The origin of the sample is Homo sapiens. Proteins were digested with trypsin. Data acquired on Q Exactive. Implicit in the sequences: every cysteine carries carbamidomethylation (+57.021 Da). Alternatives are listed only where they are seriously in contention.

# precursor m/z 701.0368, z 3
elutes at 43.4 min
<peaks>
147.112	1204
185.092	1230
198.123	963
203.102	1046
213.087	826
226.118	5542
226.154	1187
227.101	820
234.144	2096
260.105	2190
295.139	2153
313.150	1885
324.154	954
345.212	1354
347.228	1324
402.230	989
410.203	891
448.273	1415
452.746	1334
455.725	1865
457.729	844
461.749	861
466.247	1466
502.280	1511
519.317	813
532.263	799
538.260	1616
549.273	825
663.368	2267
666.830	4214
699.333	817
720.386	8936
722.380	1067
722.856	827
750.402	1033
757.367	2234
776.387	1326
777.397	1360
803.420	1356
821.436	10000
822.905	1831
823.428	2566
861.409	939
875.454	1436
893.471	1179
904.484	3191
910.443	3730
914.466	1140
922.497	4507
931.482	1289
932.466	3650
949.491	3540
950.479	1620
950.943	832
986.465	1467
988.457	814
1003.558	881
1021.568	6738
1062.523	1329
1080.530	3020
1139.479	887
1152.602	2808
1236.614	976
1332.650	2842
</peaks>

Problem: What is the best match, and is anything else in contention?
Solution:
- KPPPATGTATVMQTGGSATLSK: 0.99

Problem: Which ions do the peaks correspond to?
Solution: y(1) (147.112), y(2) (234.144), y(3) (347.228), y(4) (448.273), y(5) (519.317), y(7) (663.368), y(8) (720.386), y(10) (949.491), y(11) (1080.530), b(2) (226.154), b(8) (750.402), b(10) (922.497), b(10) 2+ (461.749), b(11) (1021.568), b(12) (1152.602), y(5)-NH3 (502.280), y(9)-H2O (803.420), y(10)-H2O (931.482), y(10)-NH3 (932.466), y(10)-H2O 2+ (466.247), y(11)-H2O (1062.523), y(11)-NH3 2+ (532.263), b(10)-H2O (904.484), b(10)-H2O 2+ (452.746), b(11)-H2O (1003.558), internal-MQ (260.105)

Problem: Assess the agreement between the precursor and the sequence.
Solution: Taking 701.0368 as the calculated m/z, the error equals 0.0 ppm.

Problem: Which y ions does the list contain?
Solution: y1, y2, y3, y4, y5, y7, y8, y10 and y11.